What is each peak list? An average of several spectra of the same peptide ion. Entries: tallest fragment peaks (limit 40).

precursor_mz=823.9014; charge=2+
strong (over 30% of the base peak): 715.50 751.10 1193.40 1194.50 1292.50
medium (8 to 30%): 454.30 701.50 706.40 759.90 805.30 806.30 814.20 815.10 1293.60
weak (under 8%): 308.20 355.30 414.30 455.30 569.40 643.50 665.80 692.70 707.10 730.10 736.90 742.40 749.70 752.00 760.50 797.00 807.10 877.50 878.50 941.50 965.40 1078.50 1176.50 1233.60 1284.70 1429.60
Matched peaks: 355.30 y3, 454.30 y4, 569.40 y5, 941.50 y8, 1233.60 y10, 414.30 b3, 706.40 b5, 965.40 b7, 1078.50 b8, 1193.40 b9, 1292.50 b10, 1429.60 b11, 715.50 b11++, 751.10 b12++, 736.90 y12-H2O++, 1176.50 b9-NH3, 815.10 p-H2O++, 455.30 y4 iso1, 1194.50 b9 iso1, 1293.60 b10 iso1
Matches: {"RQEYEMQLDVHAK": 0.99}
PTMs: none
Monoisotopic mass: 1645.7882 Da
Matched intensity: 75%
Bond coverage: 8 of 12
Taxon: Rattus norvegicus
Order not shown by the fragments: R1-E3, Y4-E5, M6-Q7

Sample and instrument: organism=Rattus norvegicus. Fragmentation mode: CID. Fragment tolerance: 0.5 m/z.